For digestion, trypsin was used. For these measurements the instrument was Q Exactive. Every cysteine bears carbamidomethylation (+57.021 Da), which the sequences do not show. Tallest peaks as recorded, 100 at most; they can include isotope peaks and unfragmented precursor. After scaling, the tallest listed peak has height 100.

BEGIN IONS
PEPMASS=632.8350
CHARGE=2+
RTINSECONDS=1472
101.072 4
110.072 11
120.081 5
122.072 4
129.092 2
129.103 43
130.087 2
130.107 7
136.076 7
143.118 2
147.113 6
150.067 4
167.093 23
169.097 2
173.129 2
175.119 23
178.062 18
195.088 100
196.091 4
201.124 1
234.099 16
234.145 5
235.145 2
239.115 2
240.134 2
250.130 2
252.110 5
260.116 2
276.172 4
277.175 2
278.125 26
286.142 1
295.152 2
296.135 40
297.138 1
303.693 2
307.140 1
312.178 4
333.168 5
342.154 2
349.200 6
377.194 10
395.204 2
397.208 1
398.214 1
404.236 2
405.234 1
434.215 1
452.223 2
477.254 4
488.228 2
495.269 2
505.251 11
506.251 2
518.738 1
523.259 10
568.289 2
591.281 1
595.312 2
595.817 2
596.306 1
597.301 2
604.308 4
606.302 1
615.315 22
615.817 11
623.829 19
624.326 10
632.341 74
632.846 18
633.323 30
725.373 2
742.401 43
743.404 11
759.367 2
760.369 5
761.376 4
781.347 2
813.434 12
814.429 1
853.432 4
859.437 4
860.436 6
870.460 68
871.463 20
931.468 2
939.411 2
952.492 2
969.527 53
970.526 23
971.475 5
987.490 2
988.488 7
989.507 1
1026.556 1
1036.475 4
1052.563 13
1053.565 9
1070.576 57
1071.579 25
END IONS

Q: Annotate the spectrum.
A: y1 = 175.12 | y2 = 312.18 | y6 = 742.40 | y7 = 813.43 | y8 = 870.46 | y9 = 969.53 | y10 = 1070.58 | b2 = 195.09 | b3 = 296.14 | b4 = 395.20 | b5 = 452.22 | b6 = 523.26 | y2-NH3 = 295.15 | y6-NH3 = 725.37 | y8-NH3 = 853.43 | y10-H2O = 1052.56 | y11-H2O^2+ = 595.31 | b3-H2O = 278.13 | b4-H2O = 377.19 | b5-H2O = 434.22 | b6-H2O = 505.25 | a2 = 167.09 | a6 = 495.27 | p-H2O^2+ = 623.83 | AP internal = 169.10 | TV-CO internal = 173.13 | TV internal = 201.12 | HT internal = 239.12 | PFSVH internal = 568.29 | Imm-H = 110.07 | Imm-F = 120.08 | b2 isotope = 196.09 | b3 isotope = 297.14 | b6-H2O isotope = 506.25 | y11-H2O^2+ isotope = 595.82 | p-H2O^2+ isotope = 624.33 | y6 isotope = 743.40 | y8 isotope = 871.46 | y9 isotope = 970.53 | y10-H2O isotope = 1053.57 | y10 isotope = 1071.58

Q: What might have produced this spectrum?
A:
- GHTVGAPFSVHR: very high, 99%